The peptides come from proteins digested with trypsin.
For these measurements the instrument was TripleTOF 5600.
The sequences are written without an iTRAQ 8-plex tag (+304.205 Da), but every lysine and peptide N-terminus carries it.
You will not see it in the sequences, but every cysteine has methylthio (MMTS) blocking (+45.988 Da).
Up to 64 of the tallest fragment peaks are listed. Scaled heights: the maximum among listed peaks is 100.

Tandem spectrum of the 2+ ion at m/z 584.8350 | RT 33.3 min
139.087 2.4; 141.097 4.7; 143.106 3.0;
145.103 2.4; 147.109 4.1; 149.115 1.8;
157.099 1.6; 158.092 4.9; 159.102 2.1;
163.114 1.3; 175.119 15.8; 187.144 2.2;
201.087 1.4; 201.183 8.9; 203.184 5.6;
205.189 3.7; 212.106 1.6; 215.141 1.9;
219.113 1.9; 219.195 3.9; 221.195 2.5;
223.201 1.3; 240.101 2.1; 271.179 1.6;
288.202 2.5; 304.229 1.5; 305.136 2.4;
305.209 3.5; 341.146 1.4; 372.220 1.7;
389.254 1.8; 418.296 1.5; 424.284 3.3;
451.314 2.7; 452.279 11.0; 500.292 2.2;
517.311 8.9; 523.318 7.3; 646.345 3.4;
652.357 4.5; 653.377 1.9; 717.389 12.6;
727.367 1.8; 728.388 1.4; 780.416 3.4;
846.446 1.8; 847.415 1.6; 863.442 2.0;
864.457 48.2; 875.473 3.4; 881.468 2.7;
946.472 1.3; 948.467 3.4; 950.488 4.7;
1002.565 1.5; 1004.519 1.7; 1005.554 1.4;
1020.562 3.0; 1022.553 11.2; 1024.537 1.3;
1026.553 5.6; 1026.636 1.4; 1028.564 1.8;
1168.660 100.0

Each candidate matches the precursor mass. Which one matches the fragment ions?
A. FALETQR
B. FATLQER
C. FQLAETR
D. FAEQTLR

D, i.e. FAEQTLR. Ion types: b and y; matched: 5 for A, 5 for B, 3 for C and 11 for D.

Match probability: 99%
Matched peaks: 175.119 [y1] | 288.202 [y2] | 389.254 [y3] | 517.311 [y4] | 646.345 [y5] | 717.389 [y6] | 452.279 [b1] | 523.318 [b2] | 652.357 [b3] | 780.416 [b4] | 881.468 [b5] | 158.092 [y1-NH3] | 271.179 [y2-NH3] | 372.220 [y3-NH3] | 863.442 [b5-H2O] | 424.284 [a1] | 1168.660 [precursor]